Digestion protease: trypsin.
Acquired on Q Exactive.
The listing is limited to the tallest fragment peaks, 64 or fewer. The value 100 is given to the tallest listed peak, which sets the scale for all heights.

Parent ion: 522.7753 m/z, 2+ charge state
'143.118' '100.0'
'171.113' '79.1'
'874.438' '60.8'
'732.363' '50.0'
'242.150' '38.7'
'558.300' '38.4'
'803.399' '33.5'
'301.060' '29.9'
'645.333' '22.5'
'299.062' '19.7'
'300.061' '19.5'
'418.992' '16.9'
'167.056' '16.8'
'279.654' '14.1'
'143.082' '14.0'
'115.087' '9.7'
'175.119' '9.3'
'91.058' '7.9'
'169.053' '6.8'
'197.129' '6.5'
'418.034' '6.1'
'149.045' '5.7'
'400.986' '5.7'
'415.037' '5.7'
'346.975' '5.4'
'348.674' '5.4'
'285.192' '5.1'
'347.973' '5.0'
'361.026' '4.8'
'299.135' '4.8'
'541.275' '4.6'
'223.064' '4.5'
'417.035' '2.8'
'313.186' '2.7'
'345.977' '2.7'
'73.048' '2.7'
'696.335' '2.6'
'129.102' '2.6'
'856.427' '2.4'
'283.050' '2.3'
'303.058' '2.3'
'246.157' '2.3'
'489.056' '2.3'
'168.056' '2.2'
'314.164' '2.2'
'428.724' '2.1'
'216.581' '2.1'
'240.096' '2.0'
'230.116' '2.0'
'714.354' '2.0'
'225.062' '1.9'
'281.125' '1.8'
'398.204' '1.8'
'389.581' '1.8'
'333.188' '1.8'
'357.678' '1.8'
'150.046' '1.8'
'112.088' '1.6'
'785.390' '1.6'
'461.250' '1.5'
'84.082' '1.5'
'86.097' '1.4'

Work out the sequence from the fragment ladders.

The 2+ precursor ion, m/z 522.7753, has neutral mass 1043.536 Da.

y series, C-terminal residue first, counted from water plus a proton (19.018):
y1 175.119: +156.101 = R
y2 246.157: +71.038 = A
y3 333.188: +87.031 = S
y4 461.250: +128.062 = Q
y5 558.300: +97.050 = P
y6 645.333: +87.033 = S
y7 732.363: +87.030 = S
y8 803.399: +71.036 = A
y9 874.438: +71.039 = A
Gap between the last y ion and the whole peptide (MH+): 170.11 = a gap, perhaps A + V, or G + L/I

b series, N-terminal residue first, counted from a proton (1.007):
b2 171.113: +170.106 = a gap, perhaps A + V, or G + L/I
b3 242.150: +71.037 = A
b4 313.186: +71.036 = A

Putting the steps together: [170.106 Da]AASSPQSAR. This is not a full sequence.

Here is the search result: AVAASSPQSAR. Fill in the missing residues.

170.106: AV, 170.106 by calculation
Peptide mass: 1043.536 Da (calculated).

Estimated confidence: confident
Labelled peaks: 112.088 = immonium R-NH3 | 115.087 = int(AA-CO) | 143.082 = int(AA) | 143.118 = a2 | 171.113 = b2 | 175.119 = y1 | 230.116 = int(AAS) | 242.150 = b3 | 246.157 = y2 | 279.654 = y5²⁺ | 285.192 = a4 | 313.186 = b4 | 314.164 = y6-H2O²⁺ | 333.188 = y3 | 357.678 = y7-H2O²⁺ | 461.250 = y4 | 541.275 = y5-NH3 | 558.300 = y5 | 645.333 = y6 | 714.354 = y7-H2O | 732.363 = y7 | 785.390 = y8-H2O | 803.399 = y8 | 856.427 = y9-H2O | 874.438 = y9